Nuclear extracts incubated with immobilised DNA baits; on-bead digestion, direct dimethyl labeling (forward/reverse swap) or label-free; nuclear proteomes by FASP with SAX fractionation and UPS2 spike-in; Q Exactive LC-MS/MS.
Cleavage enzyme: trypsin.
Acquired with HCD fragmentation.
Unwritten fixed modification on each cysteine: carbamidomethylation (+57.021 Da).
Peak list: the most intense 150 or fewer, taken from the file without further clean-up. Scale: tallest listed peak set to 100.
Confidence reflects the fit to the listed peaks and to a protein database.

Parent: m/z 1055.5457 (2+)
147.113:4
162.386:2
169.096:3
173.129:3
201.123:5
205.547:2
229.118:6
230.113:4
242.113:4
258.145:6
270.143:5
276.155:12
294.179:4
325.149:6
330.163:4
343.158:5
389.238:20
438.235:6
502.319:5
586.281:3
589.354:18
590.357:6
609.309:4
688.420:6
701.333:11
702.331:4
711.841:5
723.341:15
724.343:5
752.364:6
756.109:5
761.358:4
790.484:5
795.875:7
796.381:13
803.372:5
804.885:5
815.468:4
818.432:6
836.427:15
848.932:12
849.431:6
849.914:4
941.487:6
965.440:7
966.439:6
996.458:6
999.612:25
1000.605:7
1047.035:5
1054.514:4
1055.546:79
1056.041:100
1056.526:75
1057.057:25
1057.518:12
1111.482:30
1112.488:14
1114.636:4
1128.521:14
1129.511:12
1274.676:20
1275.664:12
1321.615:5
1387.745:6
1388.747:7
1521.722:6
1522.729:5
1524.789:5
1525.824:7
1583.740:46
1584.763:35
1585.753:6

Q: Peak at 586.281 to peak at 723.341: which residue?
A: The two peaks differ by 137.060; this matches histidine (H), residue mass 137.059.

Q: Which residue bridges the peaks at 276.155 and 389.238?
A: A residue mass of 113.084, that of leucine or isoleucine (L/I), matches the observed gap of 113.083.

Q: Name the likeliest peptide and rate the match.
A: DITQQHLCDPLTVSLIEK (prob. 0.99)

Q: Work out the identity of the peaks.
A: 147.113 [y1]; 201.123 [a2]; 229.118 [b2]; 230.113 [int TQ]; 258.145 [y2-H2O]; 276.155 [y2]; 330.163 [b3]; 389.238 [y3]; 502.319 [y4]; 586.281 [b5]; 589.354 [y5]; 590.357 [y5 M+1]; 688.420 [y6]; 711.841 [b12²⁺]; 723.341 [b6]; 724.343 [b6 M+1]; 752.364 [b13-H2O²⁺]; 761.358 [b13²⁺]; 795.875 [b14-H2O²⁺]; 796.381 [b14-NH3²⁺]; 804.885 [b14²⁺]; 818.432 [y14-NH3²⁺]; 836.427 [b7]; 941.487 [y16²⁺]; 996.458 [b8]; 999.612 [y9]; 1047.035 [precursor-NH3²⁺]; 1055.546 [precursor²⁺]; 1056.041 [precursor²⁺ M+1]; 1111.482 [b9]; 1112.488 [b9 M+1]; 1114.636 [y10]; 1274.676 [y11]; 1321.615 [b11]; 1387.745 [y12]; 1388.747 [y12 M+1]; 1521.722 [b13]; 1522.729 [b13 M+1]; 1524.789 [y13]

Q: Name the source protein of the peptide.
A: Germinal-center associated nuclear protein (MCM3AP, O60318), residues 733 to 750.

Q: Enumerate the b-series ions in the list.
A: b2, b3, b5, b6, b7, b8, b9, b11, b12, b13 and b14.